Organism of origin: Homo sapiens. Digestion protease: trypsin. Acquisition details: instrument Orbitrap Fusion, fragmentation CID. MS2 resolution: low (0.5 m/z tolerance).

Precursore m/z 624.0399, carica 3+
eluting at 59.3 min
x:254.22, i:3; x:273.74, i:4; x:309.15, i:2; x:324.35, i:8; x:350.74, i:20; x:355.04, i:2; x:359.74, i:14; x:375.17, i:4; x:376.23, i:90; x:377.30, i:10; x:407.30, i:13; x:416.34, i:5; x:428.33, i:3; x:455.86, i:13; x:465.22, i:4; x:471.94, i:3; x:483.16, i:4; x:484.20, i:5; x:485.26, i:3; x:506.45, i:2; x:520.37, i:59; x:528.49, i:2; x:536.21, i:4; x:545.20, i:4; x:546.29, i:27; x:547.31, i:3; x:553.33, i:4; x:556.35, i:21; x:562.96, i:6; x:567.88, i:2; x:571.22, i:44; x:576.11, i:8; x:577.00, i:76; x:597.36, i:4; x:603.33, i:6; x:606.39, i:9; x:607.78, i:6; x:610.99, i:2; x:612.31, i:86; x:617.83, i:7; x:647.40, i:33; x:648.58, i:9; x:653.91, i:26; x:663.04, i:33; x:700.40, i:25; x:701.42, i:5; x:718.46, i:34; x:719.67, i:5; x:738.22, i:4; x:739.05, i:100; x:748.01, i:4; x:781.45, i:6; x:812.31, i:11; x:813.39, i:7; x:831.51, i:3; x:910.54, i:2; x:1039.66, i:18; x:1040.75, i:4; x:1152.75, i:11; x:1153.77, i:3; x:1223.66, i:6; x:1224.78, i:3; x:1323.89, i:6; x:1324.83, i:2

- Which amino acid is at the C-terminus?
  Residue: lysine (K).

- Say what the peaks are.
  y2++ 273.74, y3++ 324.35, y4++ 359.74, y1 376.23, y1 isotope 377.30, y5++ 416.34, b2 428.33, b6++ 455.86, b7++ 520.37, y2 546.29, y2 isotope 547.31, b3 556.35, b8-H2O++ 567.88, b8++ 577.00, b9-H2O++ 603.33, b9++ 612.31, y3 647.40, y3 isotope 648.58, b10-H2O++ 653.91, b10++ 663.04, y4-H2O 700.40, y4 718.46, b11-H2O++ 739.05, b11++ 748.01, b5 781.45, y5 831.51, b6 910.54, b7 1039.66, b7 isotope 1040.75, b8 1152.75, b8 isotope 1153.77, b9 1223.66, b9 isotope 1224.78

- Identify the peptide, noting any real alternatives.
  (tmt)-VVQPQEEIATK(ac)K(tmt)
Estimated confidence: very strong
Other candidates: none in contention

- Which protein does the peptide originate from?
  Integrator complex subunit 4 (INTS4, Q96HW7), residues 16 to 27.

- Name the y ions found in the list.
  y1, y2, y3, y4 and y5.